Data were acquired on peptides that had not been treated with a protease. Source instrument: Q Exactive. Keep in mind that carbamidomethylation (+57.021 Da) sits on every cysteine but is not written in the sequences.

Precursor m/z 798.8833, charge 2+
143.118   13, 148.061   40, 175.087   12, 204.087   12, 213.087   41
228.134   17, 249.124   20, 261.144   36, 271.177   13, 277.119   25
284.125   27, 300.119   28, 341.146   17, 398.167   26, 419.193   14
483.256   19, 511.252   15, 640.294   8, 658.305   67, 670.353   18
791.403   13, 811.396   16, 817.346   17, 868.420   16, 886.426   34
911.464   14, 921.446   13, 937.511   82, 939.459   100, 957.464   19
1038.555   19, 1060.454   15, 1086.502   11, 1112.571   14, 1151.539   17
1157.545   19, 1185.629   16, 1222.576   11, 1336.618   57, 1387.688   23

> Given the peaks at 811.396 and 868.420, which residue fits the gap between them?
The step is 57.024; glycine (G) has residue mass 57.021 and matches it.

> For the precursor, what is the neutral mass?
1595.752 Da [(m/z − 1.00728) × 2].

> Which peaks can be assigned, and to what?
148.061 is y1 +E, 261.144 is y2 +L, 658.305 is y7, 811.396 is b6, 868.420 is b7 +G, 939.459 is b8 +A, 1151.539 is b10 +PD, 1222.576 is b11 +A, 1336.618 is b13 +GG, 1060.454 is y11-H2O, 921.446 is b8-H2O, 911.464 is a8, 228.134 is int(GGL), 284.125 is int(APD), 341.146 is int(GAPD), 398.167 is int(PDAGG), 511.252 is int(PDAGGL)

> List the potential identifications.
KYLNEYGAPDAGGLE
Reliability: 99%

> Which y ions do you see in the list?
y1, y2 and y7.